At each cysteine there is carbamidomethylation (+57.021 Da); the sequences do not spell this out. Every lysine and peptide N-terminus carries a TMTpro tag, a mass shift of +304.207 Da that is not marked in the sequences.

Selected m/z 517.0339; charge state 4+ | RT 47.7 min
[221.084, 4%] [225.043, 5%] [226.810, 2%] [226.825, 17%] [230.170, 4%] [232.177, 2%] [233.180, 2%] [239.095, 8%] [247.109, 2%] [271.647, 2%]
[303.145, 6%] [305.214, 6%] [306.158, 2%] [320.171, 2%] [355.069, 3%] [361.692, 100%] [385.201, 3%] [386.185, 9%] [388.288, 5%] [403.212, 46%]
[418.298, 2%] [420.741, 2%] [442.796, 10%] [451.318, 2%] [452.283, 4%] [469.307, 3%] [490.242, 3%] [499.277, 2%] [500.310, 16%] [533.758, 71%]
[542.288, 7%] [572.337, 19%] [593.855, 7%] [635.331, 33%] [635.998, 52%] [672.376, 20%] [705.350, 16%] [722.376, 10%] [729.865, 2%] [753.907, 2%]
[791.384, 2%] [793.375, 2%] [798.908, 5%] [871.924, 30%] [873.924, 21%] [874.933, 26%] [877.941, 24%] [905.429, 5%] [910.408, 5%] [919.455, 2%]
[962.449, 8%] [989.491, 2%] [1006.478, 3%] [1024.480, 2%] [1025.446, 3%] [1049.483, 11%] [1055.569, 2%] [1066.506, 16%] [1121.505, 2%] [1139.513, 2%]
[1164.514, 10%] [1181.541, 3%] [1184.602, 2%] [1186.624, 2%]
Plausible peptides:
1. FKDSGAEYRPMR - 99%
Modified residues: only the fixed ones
Elemental formula: C79[13C]14H147N21[15N]4O25S
Monoisotopic mass: 2064.1072 Da
Mass error: -0.3 ppm
Matched intensity: 58%
Bonds covered: 9 of 11
From protein: Signal peptide peptidase (sppA, Q6MP04)
Precursor neutral mass: 2064.106 Da
Residues the ladder does not order: A6-E7, M11-R12
Fragment assignments:
- 306.158: y2
- 403.212: y3
- 722.376: y5
- 361.692: y5²⁺
- 490.242: y8²⁺
- 1066.506: y9
- 533.758: y9²⁺
- 1181.541: y10
- 452.283: b1
- 442.796: b2²⁺
- 500.310: b3²⁺
- 572.337: b5²⁺
- 672.376: b7²⁺
- 753.907: b8²⁺
- 385.201: y3-H2O
- 386.185: y3-NH3
- 542.288: y4-NH3
- 271.647: y4-NH3²⁺
- 705.350: y5-NH3
- 905.429: y7-NH3
- 962.449: y8-NH3
- 1049.483: y9-NH3
- 1164.514: y10-NH3
- 798.908: y11-NH3²⁺
- 320.171: int YR
- 305.214: whole tag

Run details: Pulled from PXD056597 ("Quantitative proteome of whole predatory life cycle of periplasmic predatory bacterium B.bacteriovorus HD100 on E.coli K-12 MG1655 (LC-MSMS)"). The biological source of the sample is Bdellovibrio bacteriovorus HD100. Enzyme used for proteolysis: trypsin. Recorded on Orbitrap Fusion Lumos.